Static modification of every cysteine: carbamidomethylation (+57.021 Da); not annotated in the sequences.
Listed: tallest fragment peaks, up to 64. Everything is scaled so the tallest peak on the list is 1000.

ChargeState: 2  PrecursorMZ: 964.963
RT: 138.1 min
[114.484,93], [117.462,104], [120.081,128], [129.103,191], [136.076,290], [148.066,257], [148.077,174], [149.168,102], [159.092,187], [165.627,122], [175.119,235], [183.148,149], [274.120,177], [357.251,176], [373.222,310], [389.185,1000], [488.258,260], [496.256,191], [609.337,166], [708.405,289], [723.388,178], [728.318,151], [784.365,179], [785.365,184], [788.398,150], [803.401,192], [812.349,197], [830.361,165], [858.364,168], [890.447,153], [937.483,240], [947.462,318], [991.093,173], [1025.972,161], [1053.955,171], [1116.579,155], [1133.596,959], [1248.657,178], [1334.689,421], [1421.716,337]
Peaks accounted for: 120.08 = imm(F), 136.08 = imm(Y), 159.09 = imm(W), 175.12 = y1, 496.26 = y4, 609.34 = y5, 708.41 = y6, 937.48 = y8, 1116.58 = y10-NH3, 1133.60 = y10, 1334.69 = y12, 1421.72 = y13
What it could be:
  FSSWSSNPVNDVLSAYR - 99%
Mods: none
Matched intensity: 38%
Cleavages seen: 8 of 16
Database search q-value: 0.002

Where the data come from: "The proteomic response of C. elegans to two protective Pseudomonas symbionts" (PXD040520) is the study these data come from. Organism(s): Caenorhabditis elegans. Sample details: material: whole body; genotype: wild type; treatment: Escherichia coli OP50 (control); time: 12 h post L4 (young adult); medium: peptone-free medium plates. Proteins were subjected to digestion with trypsin. Note that the data were acquired on Orbitrap Fusion Lumos with HCD fragmentation.